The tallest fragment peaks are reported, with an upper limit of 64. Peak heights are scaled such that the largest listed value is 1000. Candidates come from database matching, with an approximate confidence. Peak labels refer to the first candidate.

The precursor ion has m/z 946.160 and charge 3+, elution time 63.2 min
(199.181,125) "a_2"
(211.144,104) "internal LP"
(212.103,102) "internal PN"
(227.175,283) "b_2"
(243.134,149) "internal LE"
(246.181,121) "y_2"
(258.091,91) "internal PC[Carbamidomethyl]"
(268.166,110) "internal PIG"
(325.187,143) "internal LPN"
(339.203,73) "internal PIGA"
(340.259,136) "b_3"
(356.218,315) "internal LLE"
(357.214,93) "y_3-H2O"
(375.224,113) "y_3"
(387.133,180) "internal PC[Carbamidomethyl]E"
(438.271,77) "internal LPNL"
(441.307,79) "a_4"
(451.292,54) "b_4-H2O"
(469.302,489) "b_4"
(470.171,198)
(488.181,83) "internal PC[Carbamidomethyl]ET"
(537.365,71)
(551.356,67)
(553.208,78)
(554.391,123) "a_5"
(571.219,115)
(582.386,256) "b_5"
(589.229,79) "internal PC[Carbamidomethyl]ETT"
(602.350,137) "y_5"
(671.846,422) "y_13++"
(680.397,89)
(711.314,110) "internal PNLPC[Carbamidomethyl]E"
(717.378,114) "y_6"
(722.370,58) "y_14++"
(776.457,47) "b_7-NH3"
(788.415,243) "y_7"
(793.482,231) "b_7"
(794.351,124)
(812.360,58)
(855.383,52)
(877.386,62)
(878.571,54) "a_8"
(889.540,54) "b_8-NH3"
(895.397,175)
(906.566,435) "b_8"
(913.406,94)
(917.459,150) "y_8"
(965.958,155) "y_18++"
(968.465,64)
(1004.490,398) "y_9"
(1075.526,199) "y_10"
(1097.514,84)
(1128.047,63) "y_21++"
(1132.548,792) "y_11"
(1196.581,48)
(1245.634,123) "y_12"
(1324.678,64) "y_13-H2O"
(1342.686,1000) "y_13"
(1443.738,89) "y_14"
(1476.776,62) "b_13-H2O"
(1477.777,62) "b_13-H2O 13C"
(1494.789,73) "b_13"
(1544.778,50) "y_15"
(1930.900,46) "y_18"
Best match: LLLELPNLPC[Carbamidomethyl]ETTPIGASEADNIEVK, 0.99
Modified residues: carbamidomethylation on C10 | Calculated mass: 2835.4576 Da | Share of listed intensity explained: 86% | Bond coverage: 19 of 25 | Source protein: Serine--tRNA ligase (serS, P73201) | Taxon: Synechocystis sp. | Precursor neutral mass: 2835.458 Da

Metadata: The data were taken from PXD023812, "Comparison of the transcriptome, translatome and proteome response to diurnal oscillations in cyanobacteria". The origin of the sample is Synechocystis sp. PCC 6803 substr. GT-I. Sample details: strain: PCC 6803 substrain GT-I; material: cells; medium: BG-11; setting: turbidostat photobioreactor, artificial day-night light regime, 7% CO2. enzyme=trypsin. Fragmentation by HCD; spectra measured on Q Exactive HF.